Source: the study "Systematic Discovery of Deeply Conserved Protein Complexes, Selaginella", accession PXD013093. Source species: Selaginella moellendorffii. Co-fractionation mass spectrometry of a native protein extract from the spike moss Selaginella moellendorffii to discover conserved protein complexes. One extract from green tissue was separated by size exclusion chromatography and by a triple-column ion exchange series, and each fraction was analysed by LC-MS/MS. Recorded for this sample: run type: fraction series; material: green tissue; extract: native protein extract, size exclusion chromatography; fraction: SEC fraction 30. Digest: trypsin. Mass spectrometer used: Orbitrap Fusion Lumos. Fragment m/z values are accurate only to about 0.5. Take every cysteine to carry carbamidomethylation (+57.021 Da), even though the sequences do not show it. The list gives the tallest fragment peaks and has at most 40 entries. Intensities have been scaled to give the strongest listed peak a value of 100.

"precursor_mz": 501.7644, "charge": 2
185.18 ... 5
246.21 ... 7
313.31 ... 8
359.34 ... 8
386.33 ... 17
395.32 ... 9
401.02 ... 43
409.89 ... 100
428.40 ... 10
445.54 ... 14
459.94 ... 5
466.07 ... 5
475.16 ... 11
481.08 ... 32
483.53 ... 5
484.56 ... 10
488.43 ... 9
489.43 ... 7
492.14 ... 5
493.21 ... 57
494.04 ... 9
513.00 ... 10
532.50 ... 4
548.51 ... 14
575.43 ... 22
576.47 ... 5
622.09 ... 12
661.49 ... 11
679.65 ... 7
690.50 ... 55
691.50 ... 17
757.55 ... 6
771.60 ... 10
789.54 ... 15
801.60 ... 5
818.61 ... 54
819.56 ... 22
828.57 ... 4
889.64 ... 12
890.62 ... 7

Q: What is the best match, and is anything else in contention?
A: LAQDSELAR (0.99)

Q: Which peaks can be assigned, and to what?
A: 185.18 b2, 246.21 y2, 313.31 b3, 359.34 y3, 401.02 y7-18^2, 409.89 y7^2, 428.40 b4, 445.54 y8^2, 488.43 y4, 493.21 precursor-18^2, 575.43 y5, 576.47 y5 13C, 690.50 y6, 691.50 y6 13C, 757.55 b7, 801.60 y7-17, 818.61 y7, 819.56 y7 13C, 828.57 b8, 889.64 y8, 890.62 y8 13C

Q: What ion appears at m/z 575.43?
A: m/z 575.43 corresponds to y5, i.e. the last 5 residues (SELAR), charge 1+.

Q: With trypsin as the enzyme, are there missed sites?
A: None were missed.